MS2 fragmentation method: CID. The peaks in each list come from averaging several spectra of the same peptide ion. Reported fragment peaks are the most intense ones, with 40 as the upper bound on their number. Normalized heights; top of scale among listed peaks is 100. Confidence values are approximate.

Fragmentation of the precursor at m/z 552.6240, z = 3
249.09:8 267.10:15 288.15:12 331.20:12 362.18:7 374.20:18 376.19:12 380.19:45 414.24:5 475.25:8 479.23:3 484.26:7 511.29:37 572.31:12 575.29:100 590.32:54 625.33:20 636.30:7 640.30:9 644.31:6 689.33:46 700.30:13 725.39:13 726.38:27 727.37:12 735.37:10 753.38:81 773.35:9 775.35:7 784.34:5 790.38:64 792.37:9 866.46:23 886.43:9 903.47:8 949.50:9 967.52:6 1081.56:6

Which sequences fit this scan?
EHIPIYITNPM[Oxidation]VGR
P(correct): 99%
Could also be: none found

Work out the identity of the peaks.
b2-H2O at 249.09, b2 at 267.10, y5²⁺ at 288.15, y3 at 331.20, b3-H2O at 362.18, internal PIY at 374.20, b3 at 380.19, y4-CH4SO at 414.24, b8-H2O²⁺ at 475.25, b8²⁺ at 484.26, y5-CH4SO at 511.29, b5-H2O at 572.31, y5 at 575.29, b5 at 590.32, y6-CH4SO at 625.33, y6 at 689.33, a6 at 725.39, y7-CH4SO at 726.38, y7-CH4SO isotope at 727.37, b6-H2O at 735.37, b6 at 753.38, y7-NH3 at 773.35, y7 at 790.38, b7 at 866.46, y8-NH3 at 886.43, y8 at 903.47, b8-H2O at 949.50, b8 at 967.52, b9 at 1081.56

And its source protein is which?
Small ribosomal subunit protein uS19c (rps19-A, P06588), residues 55 to 68.